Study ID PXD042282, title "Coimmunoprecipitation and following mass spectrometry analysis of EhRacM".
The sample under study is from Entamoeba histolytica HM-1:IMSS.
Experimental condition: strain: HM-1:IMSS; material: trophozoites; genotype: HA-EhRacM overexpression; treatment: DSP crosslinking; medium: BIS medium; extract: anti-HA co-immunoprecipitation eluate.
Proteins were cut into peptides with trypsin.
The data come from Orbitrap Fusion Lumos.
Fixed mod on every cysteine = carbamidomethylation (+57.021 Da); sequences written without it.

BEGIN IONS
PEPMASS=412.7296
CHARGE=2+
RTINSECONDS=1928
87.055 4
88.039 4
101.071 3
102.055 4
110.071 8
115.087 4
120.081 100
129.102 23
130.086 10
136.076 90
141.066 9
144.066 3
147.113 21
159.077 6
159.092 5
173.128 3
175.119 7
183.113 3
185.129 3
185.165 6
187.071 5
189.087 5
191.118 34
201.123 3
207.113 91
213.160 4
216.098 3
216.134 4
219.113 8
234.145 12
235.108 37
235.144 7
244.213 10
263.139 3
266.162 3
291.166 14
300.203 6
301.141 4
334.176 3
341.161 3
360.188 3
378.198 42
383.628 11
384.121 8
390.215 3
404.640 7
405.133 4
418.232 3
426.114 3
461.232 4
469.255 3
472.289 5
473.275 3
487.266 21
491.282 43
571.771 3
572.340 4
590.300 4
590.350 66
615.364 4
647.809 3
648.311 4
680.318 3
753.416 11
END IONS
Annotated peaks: y1-H2O 129.102; y1-NH3 130.086; imm. Y 136.076; y1 147.113; int(LS-CO) 173.128; int(LS-H2O) 183.113; int(VL-CO) 185.165; int(LS) 201.123; a2 207.113; int(VL) 213.160; y2-H2O 216.134; y2 234.145; b2 235.108; int(YV-CO) 235.144; int(YV) 263.139; y3 291.166; b3 334.176; y4-H2O 360.188; y4 378.198; y5-H2O 473.275; y5 491.282; y6-H2O 572.340; y6 590.350; y7 753.416
Candidates, best first:
1) AYVLSGSK (very high, 99%)
Modified residues: none
Calculated monoisotopic mass: 823.4440 Da
Error: +0.8 ppm
Share of listed intensity explained: 60%
Bonds covered: 7 of 7
Source protein: Protein transport protein SEC23 (EHI_175480, A0A8U0WPJ2)
Position in protein: 170-177
Species: Entamoeba histolytica
Order not shown by the fragments: none